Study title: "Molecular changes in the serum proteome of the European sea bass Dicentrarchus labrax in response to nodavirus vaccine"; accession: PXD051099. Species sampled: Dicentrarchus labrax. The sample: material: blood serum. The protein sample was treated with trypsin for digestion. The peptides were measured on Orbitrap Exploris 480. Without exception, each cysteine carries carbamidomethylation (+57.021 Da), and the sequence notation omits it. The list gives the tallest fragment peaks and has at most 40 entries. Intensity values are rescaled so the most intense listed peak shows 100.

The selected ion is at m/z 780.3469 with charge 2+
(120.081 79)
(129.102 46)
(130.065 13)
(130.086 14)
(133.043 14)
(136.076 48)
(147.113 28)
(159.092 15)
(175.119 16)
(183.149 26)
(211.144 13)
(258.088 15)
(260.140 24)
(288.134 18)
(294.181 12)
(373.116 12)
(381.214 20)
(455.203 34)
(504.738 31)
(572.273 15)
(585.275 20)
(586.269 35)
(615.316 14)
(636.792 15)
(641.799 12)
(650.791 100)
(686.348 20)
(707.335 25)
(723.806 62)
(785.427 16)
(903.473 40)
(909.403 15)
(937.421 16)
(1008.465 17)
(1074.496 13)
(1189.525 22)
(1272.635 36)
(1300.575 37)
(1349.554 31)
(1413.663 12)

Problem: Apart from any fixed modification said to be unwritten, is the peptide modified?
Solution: The answer is no.

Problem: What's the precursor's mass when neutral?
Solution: First m/z − 1.00728, then × 2: 1558.679 Da.

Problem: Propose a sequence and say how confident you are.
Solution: LPCDCEVASFSFK, 99%

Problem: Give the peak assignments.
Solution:
120.081 → immonium F
723.806 → y12^2+
129.102 → y1-18
1349.554 → y11
147.113 → y1
183.149 → a2
1189.525 → y10
381.214 → y3
686.348 → y6
785.427 → y7
130.086 → y1-17
615.316 → y5
133.043 → immonium C(cam)
1074.496 → y9
211.144 → b2
373.116 → int. PCD
294.181 → y2

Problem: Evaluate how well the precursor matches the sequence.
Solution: Theoretical m/z = 780.3471, thus error = -0.2 ppm.

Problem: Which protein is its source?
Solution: FZ domain-containing protein (LOC127366462, A0A8C4H0P9), residues 643 to 655.

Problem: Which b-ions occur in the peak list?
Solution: b2.